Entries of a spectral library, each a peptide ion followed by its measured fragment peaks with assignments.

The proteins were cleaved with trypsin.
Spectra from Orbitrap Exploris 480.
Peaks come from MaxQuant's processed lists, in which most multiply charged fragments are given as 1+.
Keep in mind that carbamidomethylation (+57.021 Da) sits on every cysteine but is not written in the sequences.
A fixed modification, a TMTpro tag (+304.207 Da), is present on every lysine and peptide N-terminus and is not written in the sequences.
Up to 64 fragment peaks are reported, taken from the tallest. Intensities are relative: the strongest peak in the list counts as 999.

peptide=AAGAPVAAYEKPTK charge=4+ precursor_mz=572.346
[110.071] 67
[115.086] 21
[120.080] 126
[136.075] 186 "imm(Y)"
[169.133] 132 "internal PV-CO"
[171.112] 24 "internal VA"
[175.119] 44
[178.053] 40
[197.128] 91 "internal PV"
[207.112] 42
[210.025] 48
[211.536] 16
[227.078] 108
[230.170] 121
[232.175] 15
[268.165] 82 "internal APV"
[288.177] 94
[305.214] 256 "cleaved tag"
[323.224] 17
[325.213] 58 "y3++"
[376.251] 69 "b1"
[386.237] 101
[388.286] 181
[402.838] 15
[406.261] 16
[421.756] 51
[442.275] 16
[447.288] 43 "b2"
[451.319] 130 "y1"
[452.280] 43
[457.209] 19
[461.245] 37
[461.303] 29
[476.350] 38
[504.309] 226 "b3"
[547.351] 128 "a4"
[552.367] 106 "y2"
[553.332] 16
[562.351] 113 "internal EK"
[574.346] 30
[575.346] 999 "b4"
[581.323] 41
[590.345] 29
[649.419] 375 "y3"
[668.242] 50
[668.354] 27
[672.398] 243 "b5"
[722.937] 38 "y7++"
[725.410] 19 "internal YEK"
[743.472] 27 "a6"
[748.921] 16
[758.455] 44 "y8++"
[771.467] 79 "b6"
[782.397] 20
[786.381] 27
[814.485] 16
[842.504] 59 "b7"
[913.539] 24 "b8"
[927.168] 16
[1081.720] 139 "y4"
[1210.755] 90 "y5"
[1290.733] 16
[1361.773] 29
[1373.825] 73 "y6"
Conf.: firm

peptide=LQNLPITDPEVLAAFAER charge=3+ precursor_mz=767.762
[117.090] 64
[120.080] 34 "imm(F)"
[157.133] 16
[175.118] 142 "y1"
[183.149] 218 "internal LP-CO"
[199.107] 57 "internal PE-CO"
[211.144] 104 "internal LP"
[227.074] 30
[227.084] 78
[227.102] 180 "internal PE"
[230.170] 27
[273.681] 68
[294.181] 27
[298.176] 34
[304.160] 34 "y2"
[305.214] 101 "cleaved tag"
[326.170] 98 "internal PEV"
[330.703] 59
[342.128] 36 "internal DPE"
[372.677] 21
[375.197] 30 "y3"
[387.245] 49
[390.303] 45 "a1"
[409.207] 57
[418.297] 244 "b1"
[427.217] 130 "internal PITD"
[443.176] 21 "internal TDPE"
[451.319] 41
[468.277] 16
[522.264] 28 "y4"
[523.269] 30
[546.356] 280 "b2"
[565.362] 30
[593.303] 97 "y5"
[632.404] 61 "a3"
[646.409] 21
[660.398] 982 "b3"
[664.339] 288 "y6"
[683.367] 22
[736.424] 18
[745.486] 191 "a4"
[773.481] 701 "b4"
[777.423] 250 "y7"
[783.419] 33
[873.535] 36
[876.491] 201 "y8"
[892.437] 19
[983.617] 70 "b6"
[988.524] 17
[1005.533] 70 "y9"
[1007.553] 16
[1026.503] 45
[1102.585] 999 "y10"
[1199.691] 75 "b8"
[1208.823] 23
[1217.618] 99 "y11"
[1318.658] 237 "y12"
[1432.747] 23
[1529.799] 173
[1686.822] 17
[1693.892] 102
[1945.305] 16
[2021.072] 45
[2058.146] 16
Conf.: firm

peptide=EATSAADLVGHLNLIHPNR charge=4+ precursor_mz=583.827
[110.071] 146 "imm(H)"
[120.080] 92
[136.075] 312
[159.091] 47
[175.119] 50 "y1"
[195.087] 51
[199.107] 84
[227.081] 85
[227.101] 118
[228.134] 86
[230.170] 77
[240.098] 55
[305.214] 129 "cleaved tag"
[376.250] 39
[386.214] 116 "y3"
[388.287] 69
[389.733] 37
[395.752] 57
[434.256] 50 "b1"
[451.319] 790
[463.282] 49
[505.292] 447 "b2"
[522.356] 214
[523.272] 112 "y4"
[564.402] 390
[590.381] 63
[606.341] 70 "b3"
[611.381] 101
[618.377] 999
[632.391] 117
[649.362] 248
[650.413] 103
[657.351] 58
[675.362] 68 "b4-H2O"
[693.372] 57 "b4"
[693.445] 41
[694.447] 82
[696.471] 62
[703.465] 53
[724.466] 64
[731.459] 364
[732.463] 611
[745.477] 67
[760.461] 44
[764.410] 48 "b5"
[778.467] 48
[784.430] 41
[790.498] 253
[791.500] 649
[812.424] 136
[830.528] 68
[831.531] 240
[863.482] 102 "y7"
[901.547] 86
[926.469] 53
[950.471] 47 "b7"
[953.535] 357
[959.589] 68
[976.565] 106 "y8"
[1038.624] 69
[1170.646] 64 "y10"
[1270.703] 54
[1310.687] 73
[1370.721] 85
Conf.: good

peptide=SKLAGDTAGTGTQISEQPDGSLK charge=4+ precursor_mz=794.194
[158.092] 26
[159.076] 31 "internal GT"
[185.092] 27 "internal PD-CO"
[213.087] 54 "internal PD"
[217.081] 44 "internal DT"
[227.082] 130
[230.113] 21 "internal TQ"
[230.169] 89
[232.176] 32
[240.097] 28
[299.133] 26
[305.213] 27 "cleaved tag"
[388.287] 22
[418.297] 78
[447.323] 36
[451.319] 331 "y1"
[469.821] 40
[504.839] 28 "b4++"
[517.366] 31
[541.984] 29
[556.990] 82
[564.402] 140 "y2"
[582.861] 27
[631.408] 160
[651.435] 29 "y3"
[656.372] 61
[708.456] 229 "y4"
[718.868] 30
[734.865] 42
[746.931] 26 "b10-H2O++"
[762.892] 999
[766.476] 229
[816.965] 21
[823.484] 55 "y5"
[843.421] 21
[846.463] 42
[920.535] 675 "y6"
[1031.577] 33
[1064.083] 38
[1137.540] 21
[1180.713] 190 "b6"
[1224.714] 149
[1281.760] 185 "b7"
[1334.787] 55 "b8-H2O"
[1352.799] 311 "b8"
[1364.645] 82
[1367.649] 42
[1369.658] 220
[1409.820] 269 "b9"
[1424.823] 87
[1433.662] 36
[1510.870] 222 "b10"
[1549.875] 45 "b11-H2O"
[1567.886] 177 "b11"
[1587.942] 454
[1624.923] 49
[1633.918] 73
[1650.925] 134 "b12-H2O"
[1650.938] 49
[1668.937] 207 "b12"
[1685.965] 114
[1778.984] 250 "b13-H2O"
[1796.994] 372 "b13"
[1911.084] 66
Conf.: firm

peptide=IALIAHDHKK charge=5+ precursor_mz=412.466
[110.071] 355 "imm(H)"
[112.464] 57
[118.586] 54
[136.116] 61
[157.133] 169
[159.076] 94
[174.631] 509
[178.202] 74
[181.108] 64 "internal AH-CO"
[195.655] 321
[199.180] 115
[209.103] 108 "internal AH"
[211.282] 57
[227.077] 353
[253.092] 103 "internal HD"
[263.168] 107
[271.074] 60
[280.098] 60
[305.214] 569 "cleaved tag"
[322.240] 203
[323.224] 119
[324.130] 80 "internal AHD"
[348.257] 82
[390.303] 253 "a1"
[418.297] 869 "b1"
[433.275] 96
[437.213] 124 "internal IAHD"
[446.304] 231
[451.319] 240 "y1"
[452.248] 134
[489.334] 999 "b2"
[552.617] 63
[562.318] 84
[593.840] 71
[602.418] 119 "b3"
[636.886] 101 "y5++"
[651.888] 155
[672.905] 125
[883.619] 293 "y2"
[980.586] 74
[1000.539] 63
[1020.679] 477 "y3"
[1085.687] 62
[1135.705] 572 "y4"
[1272.763] 842 "y5"
[1343.798] 290 "y6"
[1456.883] 425 "y7"
Conf.: firm